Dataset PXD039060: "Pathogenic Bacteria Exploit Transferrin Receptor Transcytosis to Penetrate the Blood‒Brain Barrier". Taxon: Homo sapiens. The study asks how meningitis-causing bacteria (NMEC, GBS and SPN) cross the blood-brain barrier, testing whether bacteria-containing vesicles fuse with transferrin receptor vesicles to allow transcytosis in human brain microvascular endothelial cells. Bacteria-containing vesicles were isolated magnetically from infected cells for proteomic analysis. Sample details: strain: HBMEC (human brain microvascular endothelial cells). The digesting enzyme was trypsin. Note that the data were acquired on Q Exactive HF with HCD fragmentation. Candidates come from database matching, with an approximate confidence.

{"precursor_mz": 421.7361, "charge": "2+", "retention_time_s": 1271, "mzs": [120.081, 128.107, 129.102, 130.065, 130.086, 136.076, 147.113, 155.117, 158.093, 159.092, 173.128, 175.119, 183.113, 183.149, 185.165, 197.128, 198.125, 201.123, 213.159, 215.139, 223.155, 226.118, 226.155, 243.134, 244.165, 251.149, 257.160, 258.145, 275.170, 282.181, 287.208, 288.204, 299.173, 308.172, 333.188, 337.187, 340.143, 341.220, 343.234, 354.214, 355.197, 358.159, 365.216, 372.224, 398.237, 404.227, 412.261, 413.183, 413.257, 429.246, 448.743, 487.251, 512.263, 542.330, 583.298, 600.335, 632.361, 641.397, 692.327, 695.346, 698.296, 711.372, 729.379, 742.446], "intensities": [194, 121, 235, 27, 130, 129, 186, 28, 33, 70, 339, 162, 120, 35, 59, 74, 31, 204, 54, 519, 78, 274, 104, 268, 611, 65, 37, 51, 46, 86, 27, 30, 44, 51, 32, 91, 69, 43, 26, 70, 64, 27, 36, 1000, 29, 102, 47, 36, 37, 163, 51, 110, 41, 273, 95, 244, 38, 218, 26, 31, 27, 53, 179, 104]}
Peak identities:
  147.113 y1
  275.170 y2
  372.224 y3
  600.335 y5
  243.134 b2
  358.159 b3
  129.102 y1-H2O
  130.086 y1-NH3
  257.160 y2-H2O
  258.145 y2-NH3
  354.214 y3-H2O
  355.197 y3-NH3
  215.139 a2
First choice: ELDLPQK
Confidence: very likely
Alternatives: LEDLPQK [long shot]
Modified residues: none
Chemical formula: C37H63N9O13
Calculated monoisotopic mass: 841.4545 Da
Precursor mass error: +3.7 ppm
Explained intensity: 36%
Backbone bonds with an ion: 5 of 6
Protein match: Activity-regulated cytoskeleton-associated protein (ARC, Q7LC44)
Protein positions: 287-293
Order not shown by the fragments: E1-L2